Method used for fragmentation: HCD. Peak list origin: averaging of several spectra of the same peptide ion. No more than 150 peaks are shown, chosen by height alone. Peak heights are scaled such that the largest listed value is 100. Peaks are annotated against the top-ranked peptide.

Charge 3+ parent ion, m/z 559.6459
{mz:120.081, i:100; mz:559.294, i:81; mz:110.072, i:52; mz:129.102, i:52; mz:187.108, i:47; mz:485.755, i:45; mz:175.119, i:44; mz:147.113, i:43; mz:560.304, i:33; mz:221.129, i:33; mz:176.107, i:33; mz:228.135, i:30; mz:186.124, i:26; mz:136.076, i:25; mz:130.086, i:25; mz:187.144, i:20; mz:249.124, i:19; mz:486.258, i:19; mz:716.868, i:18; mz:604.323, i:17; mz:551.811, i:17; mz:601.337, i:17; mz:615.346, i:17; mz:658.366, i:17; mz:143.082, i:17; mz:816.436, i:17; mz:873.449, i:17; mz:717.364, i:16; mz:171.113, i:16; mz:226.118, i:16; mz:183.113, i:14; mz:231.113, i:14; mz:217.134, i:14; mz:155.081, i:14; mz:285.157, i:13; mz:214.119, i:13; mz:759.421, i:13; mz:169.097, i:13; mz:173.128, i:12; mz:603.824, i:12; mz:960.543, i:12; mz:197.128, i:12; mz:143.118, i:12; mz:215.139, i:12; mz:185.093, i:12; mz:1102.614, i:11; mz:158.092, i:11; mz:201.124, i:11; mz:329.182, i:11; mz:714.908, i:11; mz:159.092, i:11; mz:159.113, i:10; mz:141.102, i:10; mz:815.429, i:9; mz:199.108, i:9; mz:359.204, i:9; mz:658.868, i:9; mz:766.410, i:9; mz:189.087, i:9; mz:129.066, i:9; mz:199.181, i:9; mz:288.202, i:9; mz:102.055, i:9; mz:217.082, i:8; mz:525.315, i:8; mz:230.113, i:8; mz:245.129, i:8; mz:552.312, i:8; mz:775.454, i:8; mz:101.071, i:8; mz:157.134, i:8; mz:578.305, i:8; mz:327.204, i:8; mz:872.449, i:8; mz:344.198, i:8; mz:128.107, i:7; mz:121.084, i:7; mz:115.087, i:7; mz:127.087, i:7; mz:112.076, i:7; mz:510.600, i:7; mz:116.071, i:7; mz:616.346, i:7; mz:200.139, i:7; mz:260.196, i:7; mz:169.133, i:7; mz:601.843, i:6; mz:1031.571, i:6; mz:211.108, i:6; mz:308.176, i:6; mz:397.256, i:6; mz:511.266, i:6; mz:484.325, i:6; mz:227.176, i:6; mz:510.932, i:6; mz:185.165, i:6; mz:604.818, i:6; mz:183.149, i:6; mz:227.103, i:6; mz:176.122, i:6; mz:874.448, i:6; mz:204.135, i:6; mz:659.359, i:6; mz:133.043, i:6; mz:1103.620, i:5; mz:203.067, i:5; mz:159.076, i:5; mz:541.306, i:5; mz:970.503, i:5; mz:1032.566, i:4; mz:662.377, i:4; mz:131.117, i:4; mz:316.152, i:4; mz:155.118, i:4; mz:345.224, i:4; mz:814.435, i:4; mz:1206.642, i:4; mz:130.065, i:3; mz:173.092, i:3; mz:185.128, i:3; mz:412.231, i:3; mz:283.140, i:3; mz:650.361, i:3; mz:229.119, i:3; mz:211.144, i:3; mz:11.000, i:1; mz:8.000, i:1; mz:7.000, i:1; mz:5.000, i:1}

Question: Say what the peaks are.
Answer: 147.11 y(1), 260.20 y(2), 397.26 y(3), 525.32 y(4), 775.45 y(6), 960.54 y(8), 1031.57 y(9), 1102.61 y(10), 551.81 y(10)^2, 658.37 y(12)^2, 714.91 y(13)^2, 249.12 b(2), 129.10 y(1)-18, 130.09 y(1)-17, 231.11 b(2)-18, 344.20 b(3)-18, 511.27 b(10)-18^2, 221.13 a(2), 285.16 NVA internal, 327.20 INV internal, 329.18 TIN internal, 101.07 imm. Q, 110.07 imm. H, 120.08 imm. F, 121.08 imm. F+i, 552.31 y(10)^2+i, 658.87 y(12)^2+i, 659.36 y(12)^2+2i, 1032.57 y(9)+i, 1103.62 y(10)+i

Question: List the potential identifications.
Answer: FTINVAANAHLQHIK 99%